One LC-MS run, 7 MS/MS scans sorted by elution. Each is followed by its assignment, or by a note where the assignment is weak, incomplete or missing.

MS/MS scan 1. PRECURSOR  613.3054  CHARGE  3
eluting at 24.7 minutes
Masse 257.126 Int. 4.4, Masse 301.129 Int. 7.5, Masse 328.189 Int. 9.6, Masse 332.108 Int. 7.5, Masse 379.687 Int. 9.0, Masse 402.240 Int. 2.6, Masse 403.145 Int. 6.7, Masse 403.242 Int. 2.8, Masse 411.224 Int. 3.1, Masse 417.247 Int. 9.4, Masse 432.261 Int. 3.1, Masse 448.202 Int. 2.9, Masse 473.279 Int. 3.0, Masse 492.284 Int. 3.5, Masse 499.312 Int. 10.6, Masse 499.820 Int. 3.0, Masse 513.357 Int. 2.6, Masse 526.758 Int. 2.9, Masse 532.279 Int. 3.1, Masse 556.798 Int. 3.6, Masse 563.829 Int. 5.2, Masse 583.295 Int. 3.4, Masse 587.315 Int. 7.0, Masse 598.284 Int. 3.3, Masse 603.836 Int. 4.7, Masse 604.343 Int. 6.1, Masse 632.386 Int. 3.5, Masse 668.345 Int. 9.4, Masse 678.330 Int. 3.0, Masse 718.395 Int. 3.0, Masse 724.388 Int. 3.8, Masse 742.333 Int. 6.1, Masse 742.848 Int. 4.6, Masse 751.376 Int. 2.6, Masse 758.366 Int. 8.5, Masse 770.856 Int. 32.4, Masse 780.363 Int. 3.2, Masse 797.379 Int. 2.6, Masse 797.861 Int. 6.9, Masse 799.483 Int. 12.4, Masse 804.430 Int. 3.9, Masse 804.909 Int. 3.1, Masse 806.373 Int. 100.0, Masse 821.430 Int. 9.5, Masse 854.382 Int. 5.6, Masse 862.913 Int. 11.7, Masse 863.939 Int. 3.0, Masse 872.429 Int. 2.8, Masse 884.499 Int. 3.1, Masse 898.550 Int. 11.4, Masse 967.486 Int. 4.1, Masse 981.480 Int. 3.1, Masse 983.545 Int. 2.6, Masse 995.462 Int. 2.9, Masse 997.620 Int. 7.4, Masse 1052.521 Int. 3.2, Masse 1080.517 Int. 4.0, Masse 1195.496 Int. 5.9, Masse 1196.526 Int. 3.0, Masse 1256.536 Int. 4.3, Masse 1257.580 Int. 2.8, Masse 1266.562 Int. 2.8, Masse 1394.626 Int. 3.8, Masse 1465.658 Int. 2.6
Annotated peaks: nothing assigned
Peptide: no peptide assigned

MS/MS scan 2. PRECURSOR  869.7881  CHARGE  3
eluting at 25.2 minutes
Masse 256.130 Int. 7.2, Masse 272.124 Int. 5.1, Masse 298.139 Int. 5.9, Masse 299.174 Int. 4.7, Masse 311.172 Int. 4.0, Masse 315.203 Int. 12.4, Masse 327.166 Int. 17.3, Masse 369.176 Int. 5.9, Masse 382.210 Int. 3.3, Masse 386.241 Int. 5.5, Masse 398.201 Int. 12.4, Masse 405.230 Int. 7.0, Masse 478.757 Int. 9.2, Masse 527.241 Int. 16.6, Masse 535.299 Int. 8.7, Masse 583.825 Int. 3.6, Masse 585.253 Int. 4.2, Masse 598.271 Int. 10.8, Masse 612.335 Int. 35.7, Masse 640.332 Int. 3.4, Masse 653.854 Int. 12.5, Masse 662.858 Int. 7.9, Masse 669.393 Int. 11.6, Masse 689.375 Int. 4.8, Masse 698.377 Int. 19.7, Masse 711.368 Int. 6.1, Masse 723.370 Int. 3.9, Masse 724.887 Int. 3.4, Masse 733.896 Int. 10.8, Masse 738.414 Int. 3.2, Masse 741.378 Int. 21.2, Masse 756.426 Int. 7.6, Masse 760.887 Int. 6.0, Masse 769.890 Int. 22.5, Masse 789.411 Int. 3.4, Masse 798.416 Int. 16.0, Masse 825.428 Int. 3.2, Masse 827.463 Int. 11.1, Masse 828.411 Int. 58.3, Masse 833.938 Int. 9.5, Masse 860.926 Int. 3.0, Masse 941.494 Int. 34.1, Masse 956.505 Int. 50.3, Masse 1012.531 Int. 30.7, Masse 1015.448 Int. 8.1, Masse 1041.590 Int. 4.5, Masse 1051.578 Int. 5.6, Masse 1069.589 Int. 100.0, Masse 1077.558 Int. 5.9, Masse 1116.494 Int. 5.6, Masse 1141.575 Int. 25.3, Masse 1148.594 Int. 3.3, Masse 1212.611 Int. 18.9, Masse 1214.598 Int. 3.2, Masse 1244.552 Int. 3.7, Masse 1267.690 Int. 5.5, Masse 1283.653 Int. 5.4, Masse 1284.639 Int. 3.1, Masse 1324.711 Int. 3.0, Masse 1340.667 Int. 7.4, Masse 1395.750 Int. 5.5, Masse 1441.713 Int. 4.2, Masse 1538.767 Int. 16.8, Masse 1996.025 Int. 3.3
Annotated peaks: internal PTG (256.130) | internal EAA (272.124) | internal PEA (298.139) | y3 (315.203) | internal PTGA (327.166) | internal PEAA (369.176) | y4 (386.241) | internal PTGAA (398.201) | b9-H2O²⁺ (405.230) | b10²⁺ (478.757) | b11²⁺ (535.299) | b12²⁺ (583.825) | y6 (612.335) | b14-H2O²⁺ (653.854) | b14²⁺ (662.858) | b7 (669.393) | b15-H2O²⁺ (689.375) | b15²⁺ (698.377) | y7-H2O (723.370) | b16-H2O²⁺ (724.887) | b16²⁺ (733.896) | b8-H2O (738.414) | y7 (741.378) | b8 (756.426) | y16-H2O²⁺ (760.887) | y16²⁺ (769.890) | b17-H2O²⁺ (789.411) | b17²⁺ (798.416) | b18-NH3²⁺ (825.428) | b9 (827.463) | y8 (828.411) | b18²⁺ (833.938) | y9 (941.494) | b10 (956.505) | y10 (1012.531) | a11 (1041.590) | b11-H2O (1051.578) | b11 (1069.589) | y11 (1141.575) | y12 (1212.611) | b13 (1267.690) | y13 (1283.653) | b14 (1324.711) | y14 (1340.667) | b15 (1395.750) | y15 (1441.713) | y16 (1538.767) | b21 (1996.025)
Peptide: K(+14.02)AAIEAASAELPTGAAEAISEPEAAPK - 0.60 / KAAIE(+14.02)AASAELPTGAAEAISEPEAAPK - 0.20 / other - 0.20
The site of the modification is ambiguous.

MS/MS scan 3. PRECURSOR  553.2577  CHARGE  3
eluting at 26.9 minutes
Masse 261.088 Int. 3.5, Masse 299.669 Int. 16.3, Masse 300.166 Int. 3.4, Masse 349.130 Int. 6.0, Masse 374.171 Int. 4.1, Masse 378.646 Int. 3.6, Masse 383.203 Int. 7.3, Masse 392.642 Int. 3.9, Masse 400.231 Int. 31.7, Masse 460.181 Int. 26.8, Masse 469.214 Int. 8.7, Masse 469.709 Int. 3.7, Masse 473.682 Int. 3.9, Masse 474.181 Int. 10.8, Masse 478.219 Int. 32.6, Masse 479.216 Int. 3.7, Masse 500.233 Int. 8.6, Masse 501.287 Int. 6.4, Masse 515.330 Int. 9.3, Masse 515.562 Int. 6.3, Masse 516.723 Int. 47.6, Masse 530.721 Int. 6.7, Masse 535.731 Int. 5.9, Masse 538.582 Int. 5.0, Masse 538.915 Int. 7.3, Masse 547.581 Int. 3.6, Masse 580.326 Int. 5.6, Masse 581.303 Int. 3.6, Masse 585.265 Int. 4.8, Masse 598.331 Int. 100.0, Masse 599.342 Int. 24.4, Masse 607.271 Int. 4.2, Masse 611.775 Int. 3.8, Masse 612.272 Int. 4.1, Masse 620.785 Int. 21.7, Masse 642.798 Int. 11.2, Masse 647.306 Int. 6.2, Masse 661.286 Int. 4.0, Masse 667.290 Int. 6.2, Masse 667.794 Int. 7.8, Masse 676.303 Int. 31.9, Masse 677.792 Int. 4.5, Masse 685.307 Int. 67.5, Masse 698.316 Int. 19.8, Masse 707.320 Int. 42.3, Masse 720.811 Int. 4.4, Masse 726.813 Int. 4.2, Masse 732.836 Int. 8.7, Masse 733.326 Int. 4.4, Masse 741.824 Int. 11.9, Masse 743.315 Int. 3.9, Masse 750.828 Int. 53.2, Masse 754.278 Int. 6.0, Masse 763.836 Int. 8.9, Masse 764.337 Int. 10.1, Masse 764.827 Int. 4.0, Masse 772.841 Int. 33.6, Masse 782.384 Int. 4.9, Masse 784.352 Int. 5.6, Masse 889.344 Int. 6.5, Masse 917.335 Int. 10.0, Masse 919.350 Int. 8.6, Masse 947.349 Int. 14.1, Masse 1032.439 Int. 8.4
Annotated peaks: y5²⁺ (299.669) | b3 (374.171) | y3-NH3 (383.203) | y3 (400.231) | y13³⁺ (515.562) | precursor-NH3³⁺ (547.581) | y5-H2O (580.326) | y5-NH3 (581.303) | y5 (598.331) | y11²⁺ (642.798) | y12-H2O²⁺ (698.316) | y12²⁺ (707.320) | y13-H2O²⁺ (763.836) | y13-H2O²⁺ isotope (764.337) | y13²⁺ (772.841) | a8 (919.350) | b8 (947.349)
Peptide: LMEAVDSYIPTPQR and a calcium ion in place of two protons (+37.947 Da), position not fixed by the fragments - 0.90

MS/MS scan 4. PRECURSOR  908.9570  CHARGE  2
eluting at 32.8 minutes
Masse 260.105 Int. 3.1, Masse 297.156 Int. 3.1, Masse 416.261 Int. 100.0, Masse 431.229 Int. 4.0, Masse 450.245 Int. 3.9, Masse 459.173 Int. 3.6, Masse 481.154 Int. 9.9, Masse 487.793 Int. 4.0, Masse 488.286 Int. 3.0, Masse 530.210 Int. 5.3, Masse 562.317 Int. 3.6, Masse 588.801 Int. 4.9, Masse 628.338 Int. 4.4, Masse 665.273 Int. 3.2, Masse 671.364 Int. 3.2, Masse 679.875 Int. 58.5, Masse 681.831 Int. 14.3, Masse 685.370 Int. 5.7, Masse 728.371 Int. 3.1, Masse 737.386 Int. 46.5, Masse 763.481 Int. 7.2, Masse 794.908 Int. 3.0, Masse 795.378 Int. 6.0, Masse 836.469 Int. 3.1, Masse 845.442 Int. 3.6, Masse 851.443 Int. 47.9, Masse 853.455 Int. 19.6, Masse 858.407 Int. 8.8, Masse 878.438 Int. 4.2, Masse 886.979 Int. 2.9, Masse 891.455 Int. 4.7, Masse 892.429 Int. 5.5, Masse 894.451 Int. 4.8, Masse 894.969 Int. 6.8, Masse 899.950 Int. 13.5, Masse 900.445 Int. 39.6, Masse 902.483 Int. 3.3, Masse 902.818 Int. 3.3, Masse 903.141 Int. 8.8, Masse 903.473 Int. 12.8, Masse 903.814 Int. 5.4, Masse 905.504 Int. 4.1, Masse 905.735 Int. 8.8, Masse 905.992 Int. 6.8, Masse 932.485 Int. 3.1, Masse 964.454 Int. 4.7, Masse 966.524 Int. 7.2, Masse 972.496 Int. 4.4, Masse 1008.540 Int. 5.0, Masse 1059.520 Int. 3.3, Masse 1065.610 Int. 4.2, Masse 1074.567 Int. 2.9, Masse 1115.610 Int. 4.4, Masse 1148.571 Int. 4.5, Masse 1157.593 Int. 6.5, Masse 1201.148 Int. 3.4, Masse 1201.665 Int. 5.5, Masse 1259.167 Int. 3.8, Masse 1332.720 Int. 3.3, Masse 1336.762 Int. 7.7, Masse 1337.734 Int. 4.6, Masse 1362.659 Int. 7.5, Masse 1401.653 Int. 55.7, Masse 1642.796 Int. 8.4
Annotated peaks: nothing assigned
Peptide: none found

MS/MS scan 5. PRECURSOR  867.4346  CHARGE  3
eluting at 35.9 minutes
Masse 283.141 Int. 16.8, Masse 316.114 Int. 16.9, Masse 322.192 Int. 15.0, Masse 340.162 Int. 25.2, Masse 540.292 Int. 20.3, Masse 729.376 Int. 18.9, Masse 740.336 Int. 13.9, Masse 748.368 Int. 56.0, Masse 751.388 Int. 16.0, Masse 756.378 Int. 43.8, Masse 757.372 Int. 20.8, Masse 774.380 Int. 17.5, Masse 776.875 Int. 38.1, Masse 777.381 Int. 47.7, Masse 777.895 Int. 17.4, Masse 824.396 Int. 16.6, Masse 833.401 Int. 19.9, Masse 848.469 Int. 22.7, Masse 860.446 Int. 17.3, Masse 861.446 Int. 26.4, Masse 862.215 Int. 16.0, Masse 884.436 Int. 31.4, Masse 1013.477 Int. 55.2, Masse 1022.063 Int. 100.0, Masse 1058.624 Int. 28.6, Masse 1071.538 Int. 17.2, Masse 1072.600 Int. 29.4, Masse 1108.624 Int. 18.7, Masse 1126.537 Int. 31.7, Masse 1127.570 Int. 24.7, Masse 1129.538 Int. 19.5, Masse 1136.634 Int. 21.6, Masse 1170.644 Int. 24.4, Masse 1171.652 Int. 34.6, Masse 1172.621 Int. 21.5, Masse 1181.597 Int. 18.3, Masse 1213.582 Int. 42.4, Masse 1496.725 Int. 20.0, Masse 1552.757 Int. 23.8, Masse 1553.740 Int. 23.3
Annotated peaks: internal PGQ (283.141) | y2 (322.192) | internal GPGQ (340.162) | y4 (540.292) | y13²⁺ (748.368) | y6 (756.378) | b8-H2O (774.380) | y14²⁺ (776.875) | y14²⁺ isotope (777.381) | y15-H2O²⁺ (824.396) | y15²⁺ (833.401) | precursor-NH3³⁺ (861.446) | y7 (884.436) | y8 (1013.477) | y9 (1126.537) | y10 (1213.582) | y14 (1552.757)
Peptide: SAQGYATLAALGPGQSLEQSEAFFR as its M+1 isotope - 0.90

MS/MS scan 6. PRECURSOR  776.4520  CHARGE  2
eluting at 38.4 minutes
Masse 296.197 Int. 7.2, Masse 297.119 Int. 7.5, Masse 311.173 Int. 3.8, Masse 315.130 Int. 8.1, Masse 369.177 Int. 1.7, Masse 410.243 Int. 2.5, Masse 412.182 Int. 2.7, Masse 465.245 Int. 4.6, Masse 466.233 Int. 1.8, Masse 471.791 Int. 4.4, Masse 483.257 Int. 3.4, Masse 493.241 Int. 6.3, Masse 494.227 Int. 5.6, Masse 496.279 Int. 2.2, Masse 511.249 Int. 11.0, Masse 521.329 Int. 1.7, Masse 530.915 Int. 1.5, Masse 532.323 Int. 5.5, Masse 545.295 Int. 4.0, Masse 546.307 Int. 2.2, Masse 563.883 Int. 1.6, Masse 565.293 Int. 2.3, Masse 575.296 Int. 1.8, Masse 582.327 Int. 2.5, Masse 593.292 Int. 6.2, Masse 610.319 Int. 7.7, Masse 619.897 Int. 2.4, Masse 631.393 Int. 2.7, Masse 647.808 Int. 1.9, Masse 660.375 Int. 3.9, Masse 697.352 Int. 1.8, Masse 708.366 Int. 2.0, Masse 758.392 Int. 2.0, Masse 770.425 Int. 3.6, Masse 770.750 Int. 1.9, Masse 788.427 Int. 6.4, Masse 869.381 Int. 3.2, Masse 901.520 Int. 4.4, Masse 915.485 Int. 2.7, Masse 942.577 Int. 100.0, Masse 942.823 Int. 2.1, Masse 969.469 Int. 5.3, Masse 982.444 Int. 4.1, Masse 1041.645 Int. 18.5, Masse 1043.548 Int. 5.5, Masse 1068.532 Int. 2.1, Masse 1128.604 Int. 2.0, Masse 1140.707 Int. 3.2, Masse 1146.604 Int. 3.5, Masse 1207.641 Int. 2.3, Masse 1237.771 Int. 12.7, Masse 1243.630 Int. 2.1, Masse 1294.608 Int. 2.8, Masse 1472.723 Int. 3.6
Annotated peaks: internal PVV (296.197) | b3-H2O (297.119) | internal NPV (311.173) | b3 (315.130) | internal NPVV (410.243) | b4 (412.182) | y8²⁺ (471.791) | a5 (483.257) | b5-H2O (493.241) | b5-NH3 (494.227) | b5 (511.249) | y9²⁺ (521.329) | y4 (532.323) | a6 (582.327) | b6-NH3 (593.292) | b6 (610.319) | y5 (631.393) | y8 (942.577) | y9 (1041.645) | y10 (1140.707) | y11 (1237.771)
Peptide: EANPVVPTLVPLFR - 0.90

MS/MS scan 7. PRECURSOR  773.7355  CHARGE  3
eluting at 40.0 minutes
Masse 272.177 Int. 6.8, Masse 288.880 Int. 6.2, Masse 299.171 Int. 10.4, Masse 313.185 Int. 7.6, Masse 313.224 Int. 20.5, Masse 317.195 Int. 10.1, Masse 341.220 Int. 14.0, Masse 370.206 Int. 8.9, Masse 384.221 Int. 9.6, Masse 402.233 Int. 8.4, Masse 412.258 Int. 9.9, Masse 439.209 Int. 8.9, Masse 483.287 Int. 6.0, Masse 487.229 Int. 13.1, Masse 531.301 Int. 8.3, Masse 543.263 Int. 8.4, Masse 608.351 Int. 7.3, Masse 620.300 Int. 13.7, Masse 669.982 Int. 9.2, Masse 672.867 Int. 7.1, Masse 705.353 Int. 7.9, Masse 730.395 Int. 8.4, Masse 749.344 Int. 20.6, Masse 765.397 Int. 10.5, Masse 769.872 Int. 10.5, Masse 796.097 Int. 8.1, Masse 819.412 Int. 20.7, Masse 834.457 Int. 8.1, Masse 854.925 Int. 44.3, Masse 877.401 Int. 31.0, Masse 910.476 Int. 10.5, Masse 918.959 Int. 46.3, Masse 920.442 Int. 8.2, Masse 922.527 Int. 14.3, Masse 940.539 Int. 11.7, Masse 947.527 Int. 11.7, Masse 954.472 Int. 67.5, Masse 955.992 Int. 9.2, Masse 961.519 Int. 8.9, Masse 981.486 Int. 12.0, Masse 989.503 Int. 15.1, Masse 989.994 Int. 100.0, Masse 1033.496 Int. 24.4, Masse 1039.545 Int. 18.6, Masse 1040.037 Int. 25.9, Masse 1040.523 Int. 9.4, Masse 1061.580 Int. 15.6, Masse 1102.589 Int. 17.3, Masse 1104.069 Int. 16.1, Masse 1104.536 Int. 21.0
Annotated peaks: internal QAV (299.171) | a4 (313.224) | y3 (317.195) | b4 (341.220) | b5 (412.258) | y8²⁺ (439.209) | b6 (483.287) | y6 (620.300) | y7 (749.344) | y15²⁺ (769.872) | y16²⁺ (819.412) | y17²⁺ (854.925) | y8 (877.401) | y18²⁺ (918.959) | y19²⁺ (954.472) | y20-NH3²⁺ (981.486) | b11 (989.503) | y20²⁺ (989.994) | y10 (1033.496) | y21²⁺ (1039.545) | b12 (1102.589) | y11 (1104.536)
Peptide: LGAVAAQAVEGILAGVQETSDAAR + a sodium ion in place of a proton (+21.982 Da) (site open) - 0.90

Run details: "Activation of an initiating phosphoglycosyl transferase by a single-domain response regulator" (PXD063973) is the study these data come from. Source species: Myxococcus xanthus DK 1622. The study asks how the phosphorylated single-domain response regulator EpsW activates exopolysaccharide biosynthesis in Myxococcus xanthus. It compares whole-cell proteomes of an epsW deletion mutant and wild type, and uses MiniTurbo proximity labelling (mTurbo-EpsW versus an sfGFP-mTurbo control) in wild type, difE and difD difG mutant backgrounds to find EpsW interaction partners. Experimental condition: strain: DK1622 background; material: cells. Cleaved with trypsin. Measured on Orbitrap Exploris 480 (HCD).